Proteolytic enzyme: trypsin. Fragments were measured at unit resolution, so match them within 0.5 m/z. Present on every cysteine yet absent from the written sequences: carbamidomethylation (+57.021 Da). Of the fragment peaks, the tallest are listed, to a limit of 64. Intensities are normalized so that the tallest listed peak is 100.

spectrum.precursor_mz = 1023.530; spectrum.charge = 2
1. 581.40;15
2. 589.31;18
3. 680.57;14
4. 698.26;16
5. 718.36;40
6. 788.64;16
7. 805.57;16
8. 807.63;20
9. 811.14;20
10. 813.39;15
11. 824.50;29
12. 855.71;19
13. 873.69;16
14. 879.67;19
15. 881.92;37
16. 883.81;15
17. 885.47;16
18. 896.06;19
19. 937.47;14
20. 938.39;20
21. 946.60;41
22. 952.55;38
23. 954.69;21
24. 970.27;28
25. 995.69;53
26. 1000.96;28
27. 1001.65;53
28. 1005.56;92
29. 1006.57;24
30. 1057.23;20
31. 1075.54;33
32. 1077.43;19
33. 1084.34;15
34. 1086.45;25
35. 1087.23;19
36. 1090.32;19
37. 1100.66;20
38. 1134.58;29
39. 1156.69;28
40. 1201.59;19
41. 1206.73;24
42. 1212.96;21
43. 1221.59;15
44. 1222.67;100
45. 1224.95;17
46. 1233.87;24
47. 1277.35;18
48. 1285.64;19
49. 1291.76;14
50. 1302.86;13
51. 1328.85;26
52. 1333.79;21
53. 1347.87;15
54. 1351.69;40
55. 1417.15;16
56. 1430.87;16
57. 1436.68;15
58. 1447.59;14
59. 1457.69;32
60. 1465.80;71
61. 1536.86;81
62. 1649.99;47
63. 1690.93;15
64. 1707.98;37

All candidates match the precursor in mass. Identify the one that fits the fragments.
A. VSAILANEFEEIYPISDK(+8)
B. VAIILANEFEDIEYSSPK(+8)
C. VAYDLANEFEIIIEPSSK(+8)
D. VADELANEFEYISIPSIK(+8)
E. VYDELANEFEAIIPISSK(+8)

Candidate B.

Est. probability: 99%
Marked peaks: 1222.67 = y10; 1536.86 = y13; 1465.80 = y12; 1649.99 = y14; 946.60 = y8; 1351.69 = y11; 718.36 = y6; 881.92 = y15^2; 1707.98 = b15; 1075.54 = y9; 1457.69 = b13; 824.50 = b8; 1328.85 = b12; 1333.79 = y11-H2O; 954.69 = b9-NH3; 1100.66 = b10; 807.63 = b8-NH3; 589.31 = y5; 581.40 = b6; 1690.93 = b15-NH3